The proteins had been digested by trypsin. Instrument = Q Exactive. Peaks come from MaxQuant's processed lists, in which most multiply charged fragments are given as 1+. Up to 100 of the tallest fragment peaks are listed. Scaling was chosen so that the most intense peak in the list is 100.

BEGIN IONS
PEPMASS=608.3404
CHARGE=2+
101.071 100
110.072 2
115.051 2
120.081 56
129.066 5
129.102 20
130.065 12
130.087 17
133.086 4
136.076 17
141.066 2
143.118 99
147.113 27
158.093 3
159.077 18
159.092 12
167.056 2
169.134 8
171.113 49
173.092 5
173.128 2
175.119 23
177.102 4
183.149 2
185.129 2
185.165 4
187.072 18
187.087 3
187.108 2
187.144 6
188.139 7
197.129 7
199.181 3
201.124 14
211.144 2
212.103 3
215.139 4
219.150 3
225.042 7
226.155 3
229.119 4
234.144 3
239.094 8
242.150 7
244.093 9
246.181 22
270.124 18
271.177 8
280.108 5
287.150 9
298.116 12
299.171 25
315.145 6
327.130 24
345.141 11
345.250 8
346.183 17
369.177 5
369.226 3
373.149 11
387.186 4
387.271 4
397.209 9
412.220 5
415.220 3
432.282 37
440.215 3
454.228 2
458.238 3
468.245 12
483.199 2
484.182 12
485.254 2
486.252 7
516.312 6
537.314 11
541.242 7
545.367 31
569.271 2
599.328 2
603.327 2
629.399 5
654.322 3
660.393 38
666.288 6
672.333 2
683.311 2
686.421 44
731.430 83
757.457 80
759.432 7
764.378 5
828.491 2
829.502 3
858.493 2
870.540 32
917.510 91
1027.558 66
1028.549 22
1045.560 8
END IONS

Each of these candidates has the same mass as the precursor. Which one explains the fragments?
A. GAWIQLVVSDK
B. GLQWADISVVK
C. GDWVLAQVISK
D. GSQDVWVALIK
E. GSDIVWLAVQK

Best fit: B

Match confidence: 0.99
Annotation:
y1	147.113
y2	246.181
y3	345.250
y4	432.282
y5	545.367
y6	660.393
y7	731.430
y8	917.510
y9	1045.560
b2	171.113
b3	299.171
b4	485.254
y1-H2O	129.102
y1-NH3	130.087
y9-H2O	1027.558
y9-NH3	1028.549
a2	143.118
a3	271.177
internal-AD-CO	159.077
internal-IS-CO	173.128
internal-AD	187.072
internal-SV	187.108
internal-IS	201.124
internal-DI	229.119
internal-LQ	242.150
internal-QW-CO	287.150
internal-QW	315.145
internal-WAD	373.149
internal-ADIS	387.186
internal-DISV	415.220
imm. Q	101.071
imm. W	159.092